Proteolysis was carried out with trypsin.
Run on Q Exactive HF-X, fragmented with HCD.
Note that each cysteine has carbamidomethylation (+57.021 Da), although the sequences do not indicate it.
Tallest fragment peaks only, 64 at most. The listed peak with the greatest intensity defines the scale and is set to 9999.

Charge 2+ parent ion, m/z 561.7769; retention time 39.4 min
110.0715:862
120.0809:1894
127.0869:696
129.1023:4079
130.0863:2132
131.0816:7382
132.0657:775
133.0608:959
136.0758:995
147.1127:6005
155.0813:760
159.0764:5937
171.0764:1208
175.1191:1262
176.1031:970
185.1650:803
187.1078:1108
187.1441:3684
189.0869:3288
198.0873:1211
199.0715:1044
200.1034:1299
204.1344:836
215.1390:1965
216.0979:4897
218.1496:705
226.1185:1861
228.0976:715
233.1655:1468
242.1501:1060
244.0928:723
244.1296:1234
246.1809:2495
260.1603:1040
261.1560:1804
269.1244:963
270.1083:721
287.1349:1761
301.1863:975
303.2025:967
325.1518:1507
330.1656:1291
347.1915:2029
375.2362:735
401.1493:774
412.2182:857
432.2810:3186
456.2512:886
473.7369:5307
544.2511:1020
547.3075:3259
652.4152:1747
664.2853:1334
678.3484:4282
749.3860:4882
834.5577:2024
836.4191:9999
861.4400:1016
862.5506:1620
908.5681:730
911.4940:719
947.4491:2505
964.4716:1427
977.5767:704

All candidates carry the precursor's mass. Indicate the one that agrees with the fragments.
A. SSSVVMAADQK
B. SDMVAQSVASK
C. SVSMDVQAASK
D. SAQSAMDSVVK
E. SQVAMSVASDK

It's D: SAQSAMDSVVK. Series b and y, matched ions: 2 for A, 1 for B, 2 for C, 10 for D and 2 for E.

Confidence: very high, 99%
Fragment ions: 129.10 (y1-H2O) | 130.09 (y1-NH3) | 131.08 (a2) | 147.11 (y1) | 159.08 (b2) | 187.11 (int(SV)) | 198.09 (int(QS-H2O)) | 200.10 (int(AQ)) | 216.10 (int(QS)) | 246.18 (y2) | 269.12 (b3-H2O) | 270.11 (b3-NH3) | 287.13 (b3) | 432.28 (y4) | 473.74 (y9-H2O++) | 547.31 (y5) | 678.35 (y6) | 749.39 (y7) | 836.42 (y8) | 947.45 (y9-NH3) | 964.47 (y9)